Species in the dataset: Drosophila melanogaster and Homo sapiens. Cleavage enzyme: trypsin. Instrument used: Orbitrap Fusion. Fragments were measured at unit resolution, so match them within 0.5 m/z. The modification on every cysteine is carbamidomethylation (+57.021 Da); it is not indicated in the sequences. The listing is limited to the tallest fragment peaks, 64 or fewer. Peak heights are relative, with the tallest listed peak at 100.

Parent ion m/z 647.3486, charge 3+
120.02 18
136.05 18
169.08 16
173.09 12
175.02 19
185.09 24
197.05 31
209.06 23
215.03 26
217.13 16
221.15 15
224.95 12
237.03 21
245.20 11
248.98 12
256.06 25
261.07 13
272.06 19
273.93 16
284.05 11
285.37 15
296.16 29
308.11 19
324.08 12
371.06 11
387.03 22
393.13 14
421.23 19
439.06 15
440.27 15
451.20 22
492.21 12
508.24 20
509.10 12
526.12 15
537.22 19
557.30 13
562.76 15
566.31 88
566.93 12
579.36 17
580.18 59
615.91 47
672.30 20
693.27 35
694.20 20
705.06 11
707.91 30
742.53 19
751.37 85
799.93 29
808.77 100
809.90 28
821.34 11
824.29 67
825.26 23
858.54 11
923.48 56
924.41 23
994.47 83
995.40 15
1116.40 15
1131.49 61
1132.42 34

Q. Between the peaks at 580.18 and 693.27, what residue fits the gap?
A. With a residue mass of 113.08, leucine or isoleucine (L/I) matches the gap of 113.09.

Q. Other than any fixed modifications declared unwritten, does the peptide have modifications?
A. Yes. To report: cyclisation to pyroglutamate on the N-terminus.

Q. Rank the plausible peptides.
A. (pyro)-QLVDSALVHAVMLEYLR
Match confidence: 99%

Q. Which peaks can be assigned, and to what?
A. immonium Y at 136.05 | y1 at 175.02 | a2 at 197.05 | b2 at 224.95 | a3 at 296.16 | b3 at 324.08 | b4 at 439.06 | y3 at 451.20 | b5-H2O at 508.24 | b5 at 526.12 | y9++ at 566.31 | y4 at 580.18 | y10++ at 615.91 | y5 at 693.27 | y5 isotope at 694.20 | y12++ at 707.91 | y13++ at 751.37 | y14++ at 808.77 | y6 at 824.29 | y6 isotope at 825.26 | y15++ at 858.54 | y7 at 923.48 | y7 isotope at 924.41 | y8 at 994.47 | y8 isotope at 995.40 | y9 at 1131.49 | y9 isotope at 1132.42